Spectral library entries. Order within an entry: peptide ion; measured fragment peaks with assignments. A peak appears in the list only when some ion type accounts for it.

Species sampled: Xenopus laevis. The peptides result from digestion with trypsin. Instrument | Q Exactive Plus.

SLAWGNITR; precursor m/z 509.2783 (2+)
{86.097, 32} (L/I immonium)
{87.056, 4} (N immonium)
{159.091, 28} (W immonium)
{173.128, 100} (a2)
{175.119, 11} (y1)
{201.123, 60} (b2)
{230.128, 4} (int. AW-CO)
{258.122, 8} (int. AW)
{272.161, 3} (b3)
{276.165, 3} (y2)
{365.187, 5} (y6-NH3²⁺)
{503.294, 3} (y4)
{560.313, 59} (y5)
{746.391, 38} (y6)
{817.431, 49} (y7)
Match confidence: secure

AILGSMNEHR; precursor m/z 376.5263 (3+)
{86.097, 100} (L/I immonium)
{104.053, 12} (M immonium)
{110.072, 4} (H immonium)
{157.133, 48} (a2)
{171.113, 5} (int. LG)
{175.118, 13} (y1)
{185.129, 15} (b2)
{312.178, 12} (y2)
{343.653, 6} (y5²⁺)
{415.682, 7} (y7²⁺)
{555.263, 7} (y4)
{686.304, 4} (y5)
{830.359, 12} (y7)
Match confidence: secure